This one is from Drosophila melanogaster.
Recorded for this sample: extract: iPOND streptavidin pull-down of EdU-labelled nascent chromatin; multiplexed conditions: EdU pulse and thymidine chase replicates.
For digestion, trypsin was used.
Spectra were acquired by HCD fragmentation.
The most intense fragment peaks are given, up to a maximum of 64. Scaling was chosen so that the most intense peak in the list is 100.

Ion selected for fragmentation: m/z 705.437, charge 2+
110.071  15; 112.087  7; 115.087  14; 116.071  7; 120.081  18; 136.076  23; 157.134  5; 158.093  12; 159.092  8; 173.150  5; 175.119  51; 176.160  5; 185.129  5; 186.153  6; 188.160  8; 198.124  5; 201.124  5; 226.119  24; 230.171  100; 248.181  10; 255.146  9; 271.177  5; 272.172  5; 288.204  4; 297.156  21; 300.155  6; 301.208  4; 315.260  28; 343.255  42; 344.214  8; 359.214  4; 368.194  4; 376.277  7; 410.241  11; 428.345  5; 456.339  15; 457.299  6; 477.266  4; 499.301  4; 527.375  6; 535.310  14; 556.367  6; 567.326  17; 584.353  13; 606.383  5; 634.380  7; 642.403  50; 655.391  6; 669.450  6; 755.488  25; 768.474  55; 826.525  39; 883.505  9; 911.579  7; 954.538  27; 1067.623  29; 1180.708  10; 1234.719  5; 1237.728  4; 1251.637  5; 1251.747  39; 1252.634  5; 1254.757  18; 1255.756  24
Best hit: (tmt)-LIADLAPQAIR
Conf.: almost certain
Other candidates: none
Modifications: a TMT 6/10/11-plex tag on the N-terminus | Calculated mass: 1408.8605 Da | Matched intensity: 65% | Bonds covered: 8 of 10 | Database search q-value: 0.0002 | Protein match: Flap endonuclease 1 (Fen1, Q7K7A9) | Protein positions: 9-19 | Precursor neutral mass: 1408.859 Da | Order taken from the database: P7-A9
Peak assignments: imm(R-NH3) 112.087; IA-CO internal 157.134; y1-NH3 158.093; y1 175.119; IA internal 185.129; PQ-CO internal 198.124; PQ internal 226.119; cleaved tag 230.171; y2-NH3 271.177; y2 288.204; APQ internal 297.156; IAD internal 300.155; a1 315.260; b1 343.255; APQA internal 368.194; LAPQ internal 410.241; a2 428.345; b2 456.339; b3 527.375; y5-NH3 567.326; y5 584.353; b4 642.403; y6 655.391; b5 755.488; y7 768.474; b6 826.525; y8 883.505; y9 954.538; y10 1067.623